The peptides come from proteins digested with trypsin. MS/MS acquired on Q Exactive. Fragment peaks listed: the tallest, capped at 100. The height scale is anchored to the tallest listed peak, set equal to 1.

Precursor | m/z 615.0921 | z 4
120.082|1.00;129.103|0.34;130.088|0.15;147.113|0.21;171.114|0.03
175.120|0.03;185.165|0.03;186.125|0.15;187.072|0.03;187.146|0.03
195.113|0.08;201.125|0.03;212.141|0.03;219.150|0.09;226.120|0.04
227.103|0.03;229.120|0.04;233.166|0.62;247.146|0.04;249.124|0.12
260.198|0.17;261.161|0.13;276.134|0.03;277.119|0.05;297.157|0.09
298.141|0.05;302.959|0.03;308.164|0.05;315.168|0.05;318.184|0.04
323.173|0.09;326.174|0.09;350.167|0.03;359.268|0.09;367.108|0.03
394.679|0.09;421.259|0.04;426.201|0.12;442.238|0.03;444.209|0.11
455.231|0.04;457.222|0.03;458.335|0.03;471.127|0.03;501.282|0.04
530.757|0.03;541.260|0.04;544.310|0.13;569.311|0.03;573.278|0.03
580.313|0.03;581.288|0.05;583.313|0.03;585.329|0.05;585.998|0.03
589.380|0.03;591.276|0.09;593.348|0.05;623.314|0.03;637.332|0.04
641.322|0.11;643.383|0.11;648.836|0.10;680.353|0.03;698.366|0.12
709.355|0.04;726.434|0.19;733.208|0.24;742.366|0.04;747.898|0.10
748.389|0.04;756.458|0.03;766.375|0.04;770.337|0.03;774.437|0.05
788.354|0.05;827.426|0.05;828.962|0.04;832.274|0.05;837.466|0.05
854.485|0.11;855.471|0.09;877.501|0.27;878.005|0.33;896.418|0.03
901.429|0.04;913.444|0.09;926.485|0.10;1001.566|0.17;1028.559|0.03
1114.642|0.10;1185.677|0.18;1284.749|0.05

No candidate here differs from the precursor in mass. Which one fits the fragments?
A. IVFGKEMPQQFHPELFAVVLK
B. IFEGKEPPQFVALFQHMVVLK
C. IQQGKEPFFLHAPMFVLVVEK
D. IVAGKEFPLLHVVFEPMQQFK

B, sequence IFEGKEPPQFVALFQHMVVLK. Matched b and y fragment ions: 4 for A, 17 for B, 1 for C and 1 for D.

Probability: 0.99
Peak annotations:
147.113,y1
260.198,y2
359.268,y3
458.335,y4
589.380,y5
726.434,y6
854.485,y7
1001.566,y8
501.282,y8^2+
1114.642,y9
1185.677,y10
593.348,y10^2+
1284.749,y11
828.962,y14^2+
877.501,y15^2+
585.329,y15^3+
261.161,b2
129.103,y1-H2O
130.088,y1-NH3
837.466,y7-NH3
926.485,b16-NH3^2+
233.166,a2
171.114,internal VA
186.125,internal GK
187.072,internal EG
195.113,internal PP
219.150,internal FV-CO
226.120,internal PQ
227.103,internal EP
247.146,internal FV
249.124,internal FE-CO
276.134,internal QF
277.119,internal FE
297.157,internal EGK-H2O
315.168,internal EGK
318.184,internal FVA
323.173,internal PPQ
444.209,internal EGKE
569.311,internal PPQFV
120.082,immonium F
878.005,y15^2+ M+1